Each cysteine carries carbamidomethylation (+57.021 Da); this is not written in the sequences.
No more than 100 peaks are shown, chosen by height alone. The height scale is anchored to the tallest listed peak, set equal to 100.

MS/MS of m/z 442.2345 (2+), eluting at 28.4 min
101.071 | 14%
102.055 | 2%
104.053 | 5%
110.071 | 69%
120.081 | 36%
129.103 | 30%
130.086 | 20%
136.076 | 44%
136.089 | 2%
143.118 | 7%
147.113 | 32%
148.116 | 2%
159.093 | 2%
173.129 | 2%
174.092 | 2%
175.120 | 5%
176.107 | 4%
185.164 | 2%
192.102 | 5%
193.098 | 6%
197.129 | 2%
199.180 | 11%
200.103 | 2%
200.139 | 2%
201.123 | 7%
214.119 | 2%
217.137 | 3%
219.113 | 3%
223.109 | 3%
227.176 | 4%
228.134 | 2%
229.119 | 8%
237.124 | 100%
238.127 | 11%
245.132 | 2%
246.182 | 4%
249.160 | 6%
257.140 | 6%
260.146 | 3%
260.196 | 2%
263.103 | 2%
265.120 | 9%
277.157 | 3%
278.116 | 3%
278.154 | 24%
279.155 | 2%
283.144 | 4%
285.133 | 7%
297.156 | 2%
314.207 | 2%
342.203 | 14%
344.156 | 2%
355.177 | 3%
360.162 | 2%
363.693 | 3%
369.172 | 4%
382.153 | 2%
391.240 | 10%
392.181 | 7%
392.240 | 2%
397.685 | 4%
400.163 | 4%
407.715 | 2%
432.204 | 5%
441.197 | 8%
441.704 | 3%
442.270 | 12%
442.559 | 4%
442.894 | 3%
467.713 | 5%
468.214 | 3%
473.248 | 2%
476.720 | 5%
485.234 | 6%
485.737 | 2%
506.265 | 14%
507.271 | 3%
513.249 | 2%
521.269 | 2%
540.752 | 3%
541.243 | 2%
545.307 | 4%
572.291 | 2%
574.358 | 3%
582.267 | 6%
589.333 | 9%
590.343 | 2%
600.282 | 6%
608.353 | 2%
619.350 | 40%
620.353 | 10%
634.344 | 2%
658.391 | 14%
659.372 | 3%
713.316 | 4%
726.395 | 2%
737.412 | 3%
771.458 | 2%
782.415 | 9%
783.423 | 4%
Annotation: [(237.124, "a2"), (136.076, "immonium Y"), (619.350, "y5"), (147.113, "y1"), (129.103, "y1-H2O"), (278.154, "y2"), (130.086, "y1-NH3"), (342.203, "int LDI"), (506.265, "y4"), (238.127, "a2 M+1"), (391.240, "y3"), (620.353, "y5 M+1"), (782.415, "y6"), (265.120, "b2"), (229.119, "int LD"), (201.123, "int LD-CO"), (392.181, "int YLD"), (249.160, "int YL-CO"), (104.053, "immonium M"), (783.423, "y6 M+1"), (507.271, "y4 M+1"), (277.157, "int YL"), (217.137, "int IM-CO"), (245.132, "int IM"), (360.162, "int DIM"), (392.240, "y3 M+1"), (279.155, "y2 M+1"), (473.248, "int LDIM"), (148.116, "y1 M+1")]
Proposed peptide: TYLDIMK, probability 0.98
Elemental formula: C40H66N8O12S | Calculated mass: 882.4521 Da | Mass error: +2.7 ppm | Intensity explained: 53% | Neutral mass: 882.454 Da | Residues whose order the peaks leave open: none

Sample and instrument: Experimental condition: organism: Plasmodium falciparum; strain: NF54; extract: streptavidin pull-down of biotinylated proteins; method: nanoLC-MS/MS Orbitrap Exploris 480 DDA positive mode. Proteolysis: trypsin. Ion dissociation was performed by HCD.